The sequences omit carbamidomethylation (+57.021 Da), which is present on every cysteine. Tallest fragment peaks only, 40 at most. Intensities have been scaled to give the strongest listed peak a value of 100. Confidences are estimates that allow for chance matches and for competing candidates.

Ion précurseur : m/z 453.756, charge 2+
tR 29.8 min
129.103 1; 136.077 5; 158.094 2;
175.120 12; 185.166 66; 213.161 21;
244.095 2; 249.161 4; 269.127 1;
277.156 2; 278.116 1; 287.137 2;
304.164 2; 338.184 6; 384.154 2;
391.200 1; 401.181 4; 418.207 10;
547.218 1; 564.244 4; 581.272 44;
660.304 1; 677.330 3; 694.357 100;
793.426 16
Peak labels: 136.077 Y immonium | 158.094 y(1)-NH3 | 175.120 y(1) | 185.166 a(2) | 213.161 b(2) | 244.095 int(QD) | 338.184 y(2) | 564.244 y(4)-NH3 | 581.272 y(4) | 677.330 y(5)-NH3 | 694.357 y(5) | 793.426 y(6)
Top candidate: LVLQDYR 99%
Chemical formula: C41H67N11O12
Matched intensity: 89%
Bonds covered: 5 of 6
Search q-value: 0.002
From protein: GATOR2 complex protein WDR24 (LOC113502209, A0A7E5WFI7)
Location: 697-703
Species: Trichoplusia ni
Neutral mass: 905.497 Da
Peptide ends: one end was not made by the enzyme
Order not shown by the fragments: Q4-D5

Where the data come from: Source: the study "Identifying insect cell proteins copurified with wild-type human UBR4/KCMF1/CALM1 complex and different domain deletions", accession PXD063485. Organism(s): Trichoplusia ni. Conditions of this sample: strain: High Five cells; material: purified recombinant human UBR4/KCMF1/CALM1 complex with copurified insect proteins; extract: HisTrap affinity and size-exclusion purification. Enzyme used for proteolysis: trypsin. Fragmentation: HCD; instrument: Orbitrap Exploris 480.